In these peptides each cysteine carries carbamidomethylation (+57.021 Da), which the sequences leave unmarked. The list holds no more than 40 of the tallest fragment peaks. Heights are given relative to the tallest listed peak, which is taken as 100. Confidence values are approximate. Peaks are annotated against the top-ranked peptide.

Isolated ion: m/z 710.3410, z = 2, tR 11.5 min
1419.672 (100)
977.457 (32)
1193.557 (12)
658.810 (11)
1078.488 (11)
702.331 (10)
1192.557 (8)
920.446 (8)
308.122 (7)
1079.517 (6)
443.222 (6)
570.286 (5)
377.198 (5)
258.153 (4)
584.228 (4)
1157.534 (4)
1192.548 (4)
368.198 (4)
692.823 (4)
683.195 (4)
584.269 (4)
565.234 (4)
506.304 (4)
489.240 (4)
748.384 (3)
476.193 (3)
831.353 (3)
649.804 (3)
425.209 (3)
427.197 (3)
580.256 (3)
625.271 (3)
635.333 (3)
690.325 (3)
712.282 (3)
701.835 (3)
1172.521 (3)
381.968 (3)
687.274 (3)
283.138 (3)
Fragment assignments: y3 = 377.20; b4-H2O = 425.21; b4 = 443.22; y9 2+ = 489.24; prec-NH3 2+ = 701.84; y6 = 748.38; y8 = 920.45; y9 = 977.46; y10 = 1078.49; b11 = 1172.52; y11 = 1192.55; prec = 1419.67
Plausible peptides: {"NLNTGGDNEKETK": 0.99}
PTMs: none
Molecular formula: C56H94N18O25
Mass error: +2.6 ppm
Share of listed intensity explained: 58%
Bonds covered: 7 of 12
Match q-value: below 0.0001
From protein: Acyl esterase protein (CCNA_00989, A0A0H3C6W3)
Protein's organism: Caulobacter vibrioides
Measured neutral mass: 1418.667 Da
Stretches of unproven order: N1-L2, G6-D7, N8-K10, T12-K13

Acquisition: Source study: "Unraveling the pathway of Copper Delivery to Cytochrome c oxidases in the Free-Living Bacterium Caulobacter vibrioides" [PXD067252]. The sample material stems from Caulobacter vibrioides NA1000. The sample: strain: NA1000; material: whole cells. Digestion: trypsin. Run on timsTOF Pro.